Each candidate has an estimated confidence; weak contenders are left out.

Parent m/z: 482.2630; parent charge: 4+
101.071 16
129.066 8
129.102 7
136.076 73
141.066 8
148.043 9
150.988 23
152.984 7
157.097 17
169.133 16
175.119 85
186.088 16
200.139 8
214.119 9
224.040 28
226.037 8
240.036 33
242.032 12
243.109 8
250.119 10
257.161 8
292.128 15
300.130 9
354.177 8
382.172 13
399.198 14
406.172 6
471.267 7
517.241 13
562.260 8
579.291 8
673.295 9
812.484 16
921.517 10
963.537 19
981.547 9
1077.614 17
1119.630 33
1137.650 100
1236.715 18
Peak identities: {"y1": 175.119, "y6": 812.484, "y7++": 471.267, "y9": 1137.650, "y10": 1236.715, "b2": 157.097, "b3": 214.119, "b5": 399.198, "b6": 562.260, "y9-H2O": 1119.630, "b5-NH3": 382.172, "b7-NH3": 673.295, "a2": 129.102, "GA internal": 129.066, "AN internal": 186.088, "GAN internal": 243.109, "YQ internal": 292.128, "GGAN internal": 300.130, "NYQ internal": 406.172, "imm(Q)": 101.071, "imm(Y)": 136.076}
Leading candidate: VGGANYQVPVEVRPERR
Assignment confidence: 99%
Elemental formula: C83H136N28O25
Theoretical neutral mass: 1925.0231 Da
Precursor mass error: -0.1 ppm
Cleavages seen: 9 of 16
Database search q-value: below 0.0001
Protein's organism: Bacillus subtilis
Precursor neutral mass: 1925.023 Da
Residues whose order the peaks leave open: V1-G2, A4-N5, P9-V10, V12-R16

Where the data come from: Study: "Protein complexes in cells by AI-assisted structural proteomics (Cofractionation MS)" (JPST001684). Sample organism: Bacillus subtilis subsp. subtilis str. 168. B. subtilis 168 cells crosslinked in cell with DSSO or untreated, lysed, native size-exclusion co-fractionation, trypsin digestion, C18 cleanup; label-free LC-MS/MS on Q Exactive HF with Ultimate 3000, 90 min gradient; MaxQuant peak lists. Conditions of this sample: strain: 168. Enzyme: trypsin.